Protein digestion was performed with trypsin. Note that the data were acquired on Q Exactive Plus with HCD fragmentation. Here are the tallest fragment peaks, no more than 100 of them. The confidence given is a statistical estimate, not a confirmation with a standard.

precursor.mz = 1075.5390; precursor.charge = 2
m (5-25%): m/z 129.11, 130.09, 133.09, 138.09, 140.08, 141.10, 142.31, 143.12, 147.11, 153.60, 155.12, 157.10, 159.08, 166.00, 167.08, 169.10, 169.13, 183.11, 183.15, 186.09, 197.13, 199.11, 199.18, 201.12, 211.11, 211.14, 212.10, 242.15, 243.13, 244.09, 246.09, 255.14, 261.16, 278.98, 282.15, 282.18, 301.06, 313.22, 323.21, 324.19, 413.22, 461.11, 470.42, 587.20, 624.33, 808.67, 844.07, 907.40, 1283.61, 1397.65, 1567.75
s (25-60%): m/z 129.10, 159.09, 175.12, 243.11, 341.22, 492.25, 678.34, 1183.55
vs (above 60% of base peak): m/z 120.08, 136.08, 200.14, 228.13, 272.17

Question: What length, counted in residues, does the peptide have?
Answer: It has 18 residues.

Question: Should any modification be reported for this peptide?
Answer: None.

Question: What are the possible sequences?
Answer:
#1 NLLNQGIDVYLNDWGYPR: 99%

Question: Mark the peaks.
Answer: 136.08: Y immonium; 159.09: W immonium; 175.12: y1; 186.09: internal QG; 200.14: a2; 211.11: b2-17; 228.13: b2; 243.11: internal NQ; 255.14: y2-17; 272.17: y2; 313.22: a3; 323.21: b3-18; 324.19: b3-17; 341.22: b3; 492.25: y4; 678.34: y5; 907.40: y7; 1183.55: y9; 1397.65: y11; 1567.75: y13

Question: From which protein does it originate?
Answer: Poly(3-hydroxyalkanoate) polymerase subunit PhaC (ACCUM_0739, A0A5S4ETJ4, Candidatus Accumulibacter), residues 98 to 115.

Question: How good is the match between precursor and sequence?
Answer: Taking 1075.5369 as the calculated m/z, the error equals +1.9 ppm.

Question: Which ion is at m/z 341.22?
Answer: mz=341.22; ion=b3; description=the first 3 residues (NLL), charge 1+